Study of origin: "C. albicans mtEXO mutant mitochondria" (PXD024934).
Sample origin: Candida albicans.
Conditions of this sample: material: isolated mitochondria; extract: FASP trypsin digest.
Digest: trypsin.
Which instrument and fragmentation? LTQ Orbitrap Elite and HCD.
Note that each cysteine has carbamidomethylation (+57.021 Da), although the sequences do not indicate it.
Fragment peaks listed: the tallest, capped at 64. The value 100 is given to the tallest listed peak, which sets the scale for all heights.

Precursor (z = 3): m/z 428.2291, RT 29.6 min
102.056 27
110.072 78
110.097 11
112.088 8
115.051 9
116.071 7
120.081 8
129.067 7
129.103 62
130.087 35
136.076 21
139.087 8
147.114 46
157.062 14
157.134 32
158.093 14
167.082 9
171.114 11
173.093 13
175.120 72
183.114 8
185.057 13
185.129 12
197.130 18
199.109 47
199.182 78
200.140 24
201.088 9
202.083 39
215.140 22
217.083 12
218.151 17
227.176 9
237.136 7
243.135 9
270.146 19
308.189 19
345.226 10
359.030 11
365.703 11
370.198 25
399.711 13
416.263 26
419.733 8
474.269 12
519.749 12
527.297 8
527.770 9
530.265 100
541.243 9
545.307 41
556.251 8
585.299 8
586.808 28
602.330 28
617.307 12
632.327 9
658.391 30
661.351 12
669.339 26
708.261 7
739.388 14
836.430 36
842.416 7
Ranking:
- LIEEHNSELAK (fairly confident, 90%)
PTMs: none; Elemental formula: C55H91N15O20; Calculated monoisotopic mass: 1281.6565 Da; Error: +7.0 ppm; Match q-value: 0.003; From protein: Ist2p (IST2, A0A1D8PE41); Position in protein: 234-244; Organism: Candida albicans; Precursor neutral mass: 1281.665 Da
Peak assignments:
147.114  y1
218.151  y2
661.351  y6
399.711  y7^2
585.299  y10^2
227.176  b2
129.103  y1-H2O
130.087  y1-NH3
200.140  y2-H2O
519.749  y9-H2O^2
199.182  a2
102.056  Imm-E
110.072  Imm-H